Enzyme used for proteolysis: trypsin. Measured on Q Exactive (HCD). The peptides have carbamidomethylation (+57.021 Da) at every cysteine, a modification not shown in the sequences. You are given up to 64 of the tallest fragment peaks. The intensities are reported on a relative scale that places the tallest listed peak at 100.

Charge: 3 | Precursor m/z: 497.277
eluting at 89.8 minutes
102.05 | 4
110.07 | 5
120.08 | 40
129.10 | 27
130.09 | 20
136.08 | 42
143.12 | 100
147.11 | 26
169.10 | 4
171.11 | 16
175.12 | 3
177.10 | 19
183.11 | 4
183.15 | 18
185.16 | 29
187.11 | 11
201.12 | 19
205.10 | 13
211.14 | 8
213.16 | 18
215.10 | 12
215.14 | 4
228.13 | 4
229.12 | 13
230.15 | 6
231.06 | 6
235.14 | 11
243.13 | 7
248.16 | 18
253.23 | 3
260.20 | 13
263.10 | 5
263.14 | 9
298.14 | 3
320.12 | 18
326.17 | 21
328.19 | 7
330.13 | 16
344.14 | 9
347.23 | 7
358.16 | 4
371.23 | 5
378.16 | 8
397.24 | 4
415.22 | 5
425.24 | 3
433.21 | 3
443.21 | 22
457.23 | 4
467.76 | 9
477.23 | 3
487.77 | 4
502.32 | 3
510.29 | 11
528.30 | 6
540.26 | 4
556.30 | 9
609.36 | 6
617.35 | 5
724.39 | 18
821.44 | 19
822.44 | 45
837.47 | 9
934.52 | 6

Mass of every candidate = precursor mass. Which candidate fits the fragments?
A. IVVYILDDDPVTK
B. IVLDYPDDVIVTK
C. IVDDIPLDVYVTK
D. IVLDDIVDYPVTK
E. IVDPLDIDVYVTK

Choose C, IVDDIPLDVYVTK.

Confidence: 99%
Peak labels: 147.11 is y1 | 248.16 is y2 | 347.23 is y3 | 510.29 is y4 | 609.36 is y5 | 724.39 is y6 | 837.47 is y7 | 934.52 is y8 | 467.76 is y8^2+ | 213.16 is b2 | 328.19 is b3 | 443.21 is b4 | 556.30 is b5 | 129.10 is y1-H2O | 130.09 is y1-NH3 | 230.15 is y2-H2O | 185.16 is a2 | 415.22 is a4 | 528.30 is a5 | 326.17 is internal DIP | 330.13 is internal VDD | 344.14 is internal DDI | 378.16 is internal DVY | 425.24 is internal PLDV | 477.23 is internal DVYV | 136.08 is Imm-Y
Another precursor seems to contribute: GIGFDLEIK [z=2] - 171.11 is b2 | 228.13 is b3 | 260.20 is y2 | 502.32 is y4 | 617.35 is y5 | 821.44 is y7